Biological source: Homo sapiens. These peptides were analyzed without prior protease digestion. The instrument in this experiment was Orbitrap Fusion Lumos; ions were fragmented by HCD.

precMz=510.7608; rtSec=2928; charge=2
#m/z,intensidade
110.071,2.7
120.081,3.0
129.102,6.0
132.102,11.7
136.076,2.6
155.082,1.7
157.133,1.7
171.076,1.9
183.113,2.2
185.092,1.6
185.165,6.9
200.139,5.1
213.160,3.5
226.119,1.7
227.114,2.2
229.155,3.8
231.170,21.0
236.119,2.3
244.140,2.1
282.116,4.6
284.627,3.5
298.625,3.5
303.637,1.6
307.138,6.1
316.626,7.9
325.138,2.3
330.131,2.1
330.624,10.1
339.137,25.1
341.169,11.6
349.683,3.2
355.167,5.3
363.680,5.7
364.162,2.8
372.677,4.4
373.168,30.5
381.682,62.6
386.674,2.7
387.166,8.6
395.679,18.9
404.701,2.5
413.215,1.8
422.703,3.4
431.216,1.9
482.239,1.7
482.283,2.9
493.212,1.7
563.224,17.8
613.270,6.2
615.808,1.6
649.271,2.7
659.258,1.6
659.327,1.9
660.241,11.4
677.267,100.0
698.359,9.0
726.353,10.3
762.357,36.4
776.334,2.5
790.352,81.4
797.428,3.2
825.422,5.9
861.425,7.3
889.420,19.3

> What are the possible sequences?
SRDGM(ox)NIVL (0.99)

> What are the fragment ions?
b6 (677.267) | b7 (790.352) | a7 (762.357) | b6++ (339.137) | y2 (231.170) | b8 (889.420) | b7++ (395.679) | b5 (563.224) | y1 (132.102) | b6-NH3 (660.241) | b7-CH4SO (726.353) | b6-NH3++ (330.624) | b7-NH3++ (387.166) | a8 (861.425) | b6-CH4SO (613.270) | b8-CH4SO (825.422) | b5++ (282.116) | y2-H2O (213.160) | a6 (649.271) | b7-H2O++ (386.674) | b2-NH3 (227.114) | b2 (244.140) | b6-H2O++ (330.131) | b6-H2O (659.258)

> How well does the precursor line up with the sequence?
Theory gives m/z 510.7608; the error is then +0.1 ppm.

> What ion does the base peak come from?
m/z 677.267 is due to b6, that is, the first 6 residues (SRDGMN), charge 1+.